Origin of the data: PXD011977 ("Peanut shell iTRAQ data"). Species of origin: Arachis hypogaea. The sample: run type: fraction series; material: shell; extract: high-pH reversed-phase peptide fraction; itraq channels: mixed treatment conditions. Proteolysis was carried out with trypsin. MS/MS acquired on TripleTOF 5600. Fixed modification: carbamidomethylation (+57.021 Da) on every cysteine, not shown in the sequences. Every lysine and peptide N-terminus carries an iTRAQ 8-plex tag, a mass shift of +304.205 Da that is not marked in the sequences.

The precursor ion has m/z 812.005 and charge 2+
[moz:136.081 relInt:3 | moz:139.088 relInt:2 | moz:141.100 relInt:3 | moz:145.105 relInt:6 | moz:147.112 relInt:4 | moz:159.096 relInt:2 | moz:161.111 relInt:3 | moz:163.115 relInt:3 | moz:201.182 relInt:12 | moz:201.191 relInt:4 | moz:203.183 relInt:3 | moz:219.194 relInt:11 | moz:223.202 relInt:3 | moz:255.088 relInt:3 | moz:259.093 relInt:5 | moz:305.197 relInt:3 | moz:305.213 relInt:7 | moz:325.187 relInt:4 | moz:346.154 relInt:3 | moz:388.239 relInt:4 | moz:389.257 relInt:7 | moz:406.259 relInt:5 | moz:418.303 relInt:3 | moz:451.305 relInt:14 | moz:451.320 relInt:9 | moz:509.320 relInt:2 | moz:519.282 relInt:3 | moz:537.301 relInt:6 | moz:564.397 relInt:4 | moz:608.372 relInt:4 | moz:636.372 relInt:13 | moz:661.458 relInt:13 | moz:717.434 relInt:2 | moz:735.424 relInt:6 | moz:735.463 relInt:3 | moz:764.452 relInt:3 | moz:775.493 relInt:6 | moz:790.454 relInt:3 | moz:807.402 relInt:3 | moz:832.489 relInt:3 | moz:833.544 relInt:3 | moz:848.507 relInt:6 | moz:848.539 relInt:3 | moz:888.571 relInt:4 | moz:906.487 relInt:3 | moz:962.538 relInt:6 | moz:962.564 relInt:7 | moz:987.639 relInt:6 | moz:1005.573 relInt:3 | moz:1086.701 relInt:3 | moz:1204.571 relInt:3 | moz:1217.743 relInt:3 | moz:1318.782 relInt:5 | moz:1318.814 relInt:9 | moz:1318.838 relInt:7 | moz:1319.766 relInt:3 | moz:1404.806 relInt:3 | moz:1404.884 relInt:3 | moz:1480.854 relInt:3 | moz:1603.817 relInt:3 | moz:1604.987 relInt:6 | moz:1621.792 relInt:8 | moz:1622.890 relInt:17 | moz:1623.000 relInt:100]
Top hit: TMVVLNPLK, probability 99%
PTMs: only the fixed ones
Chemical formula: C60[13C]14H131N17[15N]2O18S
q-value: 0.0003
Ions assigned: 325.187: LNP internal, 406.259: b1, 451.320: y1, 519.282: b2-H2O, 537.301: b2, 564.397: y2, 608.372: a3, 636.372: b3, 661.458: y3, 717.434: b4-H2O, 735.424: b4, 775.493: y4, 848.507: b5, 888.571: y5, 962.564: b6, 987.639: y6, 1086.701: y7, 1217.743: y8, 1623.000: prec